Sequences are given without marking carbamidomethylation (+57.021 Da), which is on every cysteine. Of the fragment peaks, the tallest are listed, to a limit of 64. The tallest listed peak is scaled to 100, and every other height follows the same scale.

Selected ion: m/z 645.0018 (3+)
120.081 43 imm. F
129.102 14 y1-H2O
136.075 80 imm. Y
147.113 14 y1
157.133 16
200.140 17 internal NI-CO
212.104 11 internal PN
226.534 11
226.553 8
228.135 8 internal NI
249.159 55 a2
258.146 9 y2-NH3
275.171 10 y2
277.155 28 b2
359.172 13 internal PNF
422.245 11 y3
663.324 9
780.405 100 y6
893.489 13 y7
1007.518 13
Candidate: YLYATSNINLPNFFQK
Confidence: 0.90
Next best: none
Mods: none
Molecular formula: C92H133N21O25
Theoretical neutral mass: 1931.9781 Da
Error: +2.8 ppm
Matched intensity: 88%
Bonds covered: 6 of 15
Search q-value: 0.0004
Neutral mass: 1931.984 Da
Order not shown by the fragments: Y1-L2, Y3-N9, P11-F13

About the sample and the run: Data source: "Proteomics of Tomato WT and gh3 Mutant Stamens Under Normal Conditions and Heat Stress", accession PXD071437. Organism: Solanum lycopersicum. Proteomes of tomato Micro-Tom wild type and gh3 mutant stamens are compared. Stamens from 10 mm buds were sampled under normal conditions and after 5 days of heat stress. The design tests genotype and heat effects. Conditions of this sample: strain: Micro-Tom; material: stamens from 10 mm floral buds. Protein cleavage by trypsin. Acquired on Q Exactive.